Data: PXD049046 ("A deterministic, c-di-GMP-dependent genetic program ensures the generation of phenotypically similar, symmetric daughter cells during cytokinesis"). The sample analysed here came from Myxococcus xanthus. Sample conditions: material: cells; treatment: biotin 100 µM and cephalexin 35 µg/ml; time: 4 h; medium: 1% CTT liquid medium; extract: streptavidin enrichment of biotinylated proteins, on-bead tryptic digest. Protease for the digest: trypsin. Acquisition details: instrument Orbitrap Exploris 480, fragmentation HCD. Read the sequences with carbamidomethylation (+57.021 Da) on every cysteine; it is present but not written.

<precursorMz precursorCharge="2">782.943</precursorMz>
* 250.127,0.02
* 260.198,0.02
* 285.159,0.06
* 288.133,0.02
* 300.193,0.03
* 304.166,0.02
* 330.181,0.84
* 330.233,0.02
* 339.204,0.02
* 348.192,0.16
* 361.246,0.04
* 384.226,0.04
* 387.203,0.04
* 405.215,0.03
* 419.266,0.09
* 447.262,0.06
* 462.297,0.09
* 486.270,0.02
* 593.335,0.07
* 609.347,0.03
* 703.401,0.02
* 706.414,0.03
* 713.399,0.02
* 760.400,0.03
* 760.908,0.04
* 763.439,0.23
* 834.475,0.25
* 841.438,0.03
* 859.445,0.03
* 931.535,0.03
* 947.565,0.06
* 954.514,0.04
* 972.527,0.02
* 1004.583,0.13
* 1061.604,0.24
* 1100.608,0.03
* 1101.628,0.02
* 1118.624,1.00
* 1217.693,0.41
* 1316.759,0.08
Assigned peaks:
ion	m/z
y2	260.198
internal-GGGL	285.159
internal-TVV	300.193
b3-H2O	330.181
b3	348.192
y3	361.246
a4	419.266
b4	447.262
y4	462.297
b5-H2O	486.270
y5	593.335
y13²⁺	609.347
y6	706.414
b8-H2O	713.399
y7	763.439
y8	834.475
y9	947.565
y10	1004.583
y11	1061.604
y12-H2O	1100.608
y12	1118.624
y13	1217.693
y14	1316.759
Best hit: FTVVGGGLAGLMTTIK (99%)
Monoisotopic mass: 1563.8695 Da
Cleavages seen: 13 of 15
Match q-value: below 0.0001
Precursor neutral mass: 1563.871 Da
Residues whose order the peaks leave open: F1-T2, I15-K16